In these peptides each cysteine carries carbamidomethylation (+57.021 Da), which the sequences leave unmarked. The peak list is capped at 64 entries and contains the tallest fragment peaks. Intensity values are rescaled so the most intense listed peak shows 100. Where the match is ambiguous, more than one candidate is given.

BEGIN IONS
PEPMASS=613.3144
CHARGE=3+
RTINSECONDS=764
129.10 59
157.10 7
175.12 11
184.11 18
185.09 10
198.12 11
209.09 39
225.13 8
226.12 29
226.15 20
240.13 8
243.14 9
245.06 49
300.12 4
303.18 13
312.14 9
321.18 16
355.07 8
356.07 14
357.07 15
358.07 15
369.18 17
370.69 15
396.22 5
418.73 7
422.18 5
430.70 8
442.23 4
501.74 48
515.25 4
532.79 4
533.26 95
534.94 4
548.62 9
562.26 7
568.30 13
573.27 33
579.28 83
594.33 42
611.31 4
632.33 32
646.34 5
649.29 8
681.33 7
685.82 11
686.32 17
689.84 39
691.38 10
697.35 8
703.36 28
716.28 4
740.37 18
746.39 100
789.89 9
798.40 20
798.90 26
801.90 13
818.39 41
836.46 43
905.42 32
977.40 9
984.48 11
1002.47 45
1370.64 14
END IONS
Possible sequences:
1) NKPKPAAEPSN(deam)GIPDSSK [almost certain]
Elemental formula: C78H128N22O29
Calculated monoisotopic mass: 1836.9218 Da
Precursor mass error: -0.2 ppm
Cleavages seen: 9 of 17
Taxon: Homo sapiens
Observed mass: 1836.921 Da
Matched peaks: 129.10 = y1-H2O+, 225.13 = b2-H2O+, 226.12 = b2-NH3+, 240.13 = PAA internal, 243.14 = b2+, 300.12 = PSN(deam) internal, 321.18 = y3+, 369.18 = PAAE internal, 418.73 = b8++, 501.74 = y10++, 515.25 = y5-H2O+, 533.26 = y5+, 594.33 = PKPAAE internal, 646.34 = y6+, 685.82 = y14++, 686.32 = y14++ 13C, 703.36 = y7+, 789.89 = y16-NH3++, 798.40 = y16++, 798.90 = y16++ 13C, 818.39 = y8+, 836.46 = b8+, 905.42 = y9+, 1002.47 = y10+, 1370.64 = y14+

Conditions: The sample is from Homo sapiens. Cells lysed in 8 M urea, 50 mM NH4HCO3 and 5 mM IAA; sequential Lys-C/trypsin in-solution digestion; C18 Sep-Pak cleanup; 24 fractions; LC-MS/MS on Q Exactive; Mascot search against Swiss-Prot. Experimental condition: run type: fraction series; strain: MHCC97H; material: cells; health: hepatocellular carcinoma; method: Q Exactive, data-dependent LC-MS/MS; fraction: fraction 17. Fragment ions were generated by HCD.